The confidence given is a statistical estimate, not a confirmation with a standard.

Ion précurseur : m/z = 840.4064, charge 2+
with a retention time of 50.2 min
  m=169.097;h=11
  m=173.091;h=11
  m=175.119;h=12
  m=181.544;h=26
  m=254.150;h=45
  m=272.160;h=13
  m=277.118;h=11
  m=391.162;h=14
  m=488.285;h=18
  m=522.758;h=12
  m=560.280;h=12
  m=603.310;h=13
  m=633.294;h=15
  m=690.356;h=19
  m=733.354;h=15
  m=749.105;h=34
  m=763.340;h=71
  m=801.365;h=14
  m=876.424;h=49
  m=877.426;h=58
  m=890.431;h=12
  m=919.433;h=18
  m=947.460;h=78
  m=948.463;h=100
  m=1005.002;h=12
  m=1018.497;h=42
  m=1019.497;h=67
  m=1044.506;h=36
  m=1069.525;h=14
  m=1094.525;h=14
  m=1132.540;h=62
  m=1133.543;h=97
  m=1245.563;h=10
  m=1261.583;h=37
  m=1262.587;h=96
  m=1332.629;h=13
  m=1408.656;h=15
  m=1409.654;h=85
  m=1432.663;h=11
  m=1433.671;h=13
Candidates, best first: {"ATVFENAAIC[+57.0215]DEIAR": "99%"}
PTMs: carbamidomethylation on C10 | Protein: Transforming growth factor beta regulator 1 (TBRG1, Q3YBR2) | Position in protein: 47-61 | Taxon: Homo sapiens
Assigned peaks: b2 173.091; y1 175.119; b3-H2O 254.150; b3 272.160; int. FEN 391.162; y4 488.285; y5 603.310; b7 733.354; y6 763.340; y7 876.424; y8 947.460; y9 1018.497; y10 1132.540; y11 1261.583; y12 1408.656

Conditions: The sample is from Homo sapiens. For digestion, trypsin was used. Instrument = Orbitrap Fusion Lumos; fragmentation = HCD.